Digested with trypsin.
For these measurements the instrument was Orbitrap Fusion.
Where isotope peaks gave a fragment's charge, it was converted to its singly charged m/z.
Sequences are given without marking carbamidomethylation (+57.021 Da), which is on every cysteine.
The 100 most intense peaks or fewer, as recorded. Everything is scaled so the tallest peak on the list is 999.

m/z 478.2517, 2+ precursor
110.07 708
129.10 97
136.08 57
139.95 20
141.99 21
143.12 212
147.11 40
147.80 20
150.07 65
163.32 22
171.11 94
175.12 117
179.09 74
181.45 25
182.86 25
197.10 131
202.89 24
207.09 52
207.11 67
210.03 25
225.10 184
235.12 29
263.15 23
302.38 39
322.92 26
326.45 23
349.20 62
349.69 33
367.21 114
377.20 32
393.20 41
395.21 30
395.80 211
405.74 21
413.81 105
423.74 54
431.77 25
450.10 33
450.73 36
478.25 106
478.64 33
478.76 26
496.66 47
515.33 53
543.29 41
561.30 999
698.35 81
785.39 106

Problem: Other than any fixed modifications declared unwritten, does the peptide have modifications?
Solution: None to report.

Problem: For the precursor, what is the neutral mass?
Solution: Neutral mass = 2 × (m/z − 1.00728) = 954.489 Da.

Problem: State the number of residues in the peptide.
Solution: Residues: 9.

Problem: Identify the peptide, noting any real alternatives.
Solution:
1) GLSHPTTSR, probability 90%

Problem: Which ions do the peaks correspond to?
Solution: imm(H) = 110.07 | a2 = 143.12 | b2 = 171.11 | y1 = 175.12 | internal SH-CO = 197.10 | internal SH-H2O = 207.09 | internal SH = 225.10 | internal HP = 235.12 | y6++ = 349.69 | a4 = 367.21 | b4-H2O = 377.20 | y7++ = 393.20 | b4 = 395.21 | prec++ = 478.25 | y5-H2O = 543.29 | y5 = 561.30 | y6 = 698.35 | y7 = 785.39

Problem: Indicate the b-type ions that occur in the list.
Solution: b2 and b4.